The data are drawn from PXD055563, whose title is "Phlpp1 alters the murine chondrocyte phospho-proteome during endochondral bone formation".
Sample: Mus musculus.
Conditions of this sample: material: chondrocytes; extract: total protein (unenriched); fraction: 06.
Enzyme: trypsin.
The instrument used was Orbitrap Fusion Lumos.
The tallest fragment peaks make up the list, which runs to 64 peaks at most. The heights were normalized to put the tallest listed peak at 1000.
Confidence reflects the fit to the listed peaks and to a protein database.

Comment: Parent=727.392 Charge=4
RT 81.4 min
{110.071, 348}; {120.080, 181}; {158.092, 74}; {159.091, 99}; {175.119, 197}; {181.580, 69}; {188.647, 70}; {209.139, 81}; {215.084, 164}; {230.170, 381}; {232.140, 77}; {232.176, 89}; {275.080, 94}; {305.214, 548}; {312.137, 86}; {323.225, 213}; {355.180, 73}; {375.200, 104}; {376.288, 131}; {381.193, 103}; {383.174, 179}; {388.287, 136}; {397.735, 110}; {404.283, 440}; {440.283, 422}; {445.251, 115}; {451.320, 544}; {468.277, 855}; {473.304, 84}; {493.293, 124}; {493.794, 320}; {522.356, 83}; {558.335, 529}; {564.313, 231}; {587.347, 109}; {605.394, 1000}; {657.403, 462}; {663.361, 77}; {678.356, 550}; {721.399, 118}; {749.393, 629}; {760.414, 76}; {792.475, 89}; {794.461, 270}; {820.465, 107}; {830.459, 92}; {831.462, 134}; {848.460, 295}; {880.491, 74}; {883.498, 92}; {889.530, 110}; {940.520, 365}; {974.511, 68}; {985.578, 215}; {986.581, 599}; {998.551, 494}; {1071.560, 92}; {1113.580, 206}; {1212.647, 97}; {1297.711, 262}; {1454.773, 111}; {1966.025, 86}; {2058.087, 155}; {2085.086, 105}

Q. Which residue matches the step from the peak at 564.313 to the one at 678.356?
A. The match is asparagine (N): gap 114.043, residue mass 114.043.

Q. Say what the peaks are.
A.
175.119 y1 +R
232.140 y2 +G
445.251 y4 +NV
558.335 y5 +I
657.403 y6 +V
794.461 y7 +H
397.735 y7²⁺
998.551 y9 +GF
1113.580 y10 +D
1212.647 y11 +V
880.491 y13²⁺ +K(tmtpro)D
404.283 b1 +(tmtpro)-V
564.313 b2 +C(cam)
678.356 b3 +N
749.393 b4 +A
848.460 b5 +V
1966.025 b13
158.092 y1-NH3
974.511 b13-H2O²⁺
376.288 a1
721.399 a4
820.465 a5
663.361 DK(tmtpro)D internal
760.414 PDK(tmtpro)D internal
110.071 imm H
120.080 imm F
305.214 tag ion

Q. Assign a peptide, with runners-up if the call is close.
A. {"(tmtpro)-VC(cam)NAVSPDK(tmtpro)DVDGFHVINVGR": "99%"}

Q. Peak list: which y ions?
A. y1, y2, y4, y5, y6, y7, y9, y10, y11 and y13.

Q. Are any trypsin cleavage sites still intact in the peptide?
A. Missed cleavage count: 1; located after K9.